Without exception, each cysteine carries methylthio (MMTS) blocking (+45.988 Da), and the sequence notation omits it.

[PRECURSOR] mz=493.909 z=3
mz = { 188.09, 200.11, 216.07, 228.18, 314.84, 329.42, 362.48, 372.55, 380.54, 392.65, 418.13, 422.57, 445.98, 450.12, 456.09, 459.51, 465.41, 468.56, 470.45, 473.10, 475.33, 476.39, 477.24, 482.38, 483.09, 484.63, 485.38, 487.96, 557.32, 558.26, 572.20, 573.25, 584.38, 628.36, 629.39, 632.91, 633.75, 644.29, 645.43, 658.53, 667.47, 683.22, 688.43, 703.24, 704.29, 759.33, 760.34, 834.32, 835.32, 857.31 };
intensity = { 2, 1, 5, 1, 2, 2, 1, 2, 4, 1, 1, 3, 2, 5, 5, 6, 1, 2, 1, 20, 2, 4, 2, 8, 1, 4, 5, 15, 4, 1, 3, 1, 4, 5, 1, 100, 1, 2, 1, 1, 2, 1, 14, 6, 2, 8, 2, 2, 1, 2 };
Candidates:
1. NTPNYMMAGKPQK (prob. 0.99)
Modifications: none
Monoisotopic mass: 1478.7010 Da
Backbone bonds with an ion: 6 of 12
From protein: Pyruvate kinase (BEMITA_LOCUS14266, A0A9P0CAQ9)
Taxon: Bemisia tabaci
Observed mass: 1478.705 Da
Residues whose order the peaks leave open: N1-T2, N4-M6, G9-Q12
Peak labels: 188.09 (a(2)) | 216.07 (b(2)) | 314.84 (y(6)^2) | 380.54 (y(7)^2) | 482.38 (y(4)-H2O or b(9)-NH3^2) | 487.96 (precursor-H2O^3) | 557.32 (y(5)) | 558.26 (y(5)+i) | 572.20 (b(5)-H2O) | 573.25 (b(5)-H2O+i) | 584.38 (y(10)^2) | 628.36 (y(6)) | 629.39 (y(6)+i) | 632.91 (y(11)^2) | 667.47 (b(12)^2) | 703.24 (b(6)-H2O) | 759.33 (y(7)) | 760.34 (y(7)+i) | 834.32 (b(7)-H2O) | 835.32 (b(7)-H2O+i)

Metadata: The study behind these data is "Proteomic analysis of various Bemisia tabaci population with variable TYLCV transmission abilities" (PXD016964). The sample under study is from Bemisia tabaci. Experimental condition: material: whole adult insects; medium: cotton seedlings. Proteolytic enzyme: trypsin. Instrument of acquisition: LTQ Orbitrap Velos. Fragment m/z values are accurate only to about 0.5.